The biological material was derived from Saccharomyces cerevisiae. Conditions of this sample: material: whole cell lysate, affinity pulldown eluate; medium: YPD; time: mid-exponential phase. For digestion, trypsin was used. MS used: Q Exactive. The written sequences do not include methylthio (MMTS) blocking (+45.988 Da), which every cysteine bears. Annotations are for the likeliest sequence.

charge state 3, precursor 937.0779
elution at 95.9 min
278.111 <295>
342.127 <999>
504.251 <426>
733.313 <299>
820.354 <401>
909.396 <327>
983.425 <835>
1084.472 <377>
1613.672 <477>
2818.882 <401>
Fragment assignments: 504.25 = y4, 733.31 = y6 +ND, 820.35 = y7 +S, 983.43 = y8 +Y, 1084.47 = y9 +T, 1613.67 = y14, 278.11 = b2 +YN, 909.40 = b8, 342.13 = PED internal
Proposed peptides: {"YNPVSSNFSTVPEDSTTYSNDTNNR": 0.90}
Modified residues: none
Error: +0.3 ppm
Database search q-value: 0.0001
From protein: Serine/threonine-protein kinase KIN2 (KIN2, P13186)
Location: 858-882
Protein's organism: Saccharomyces cerevisiae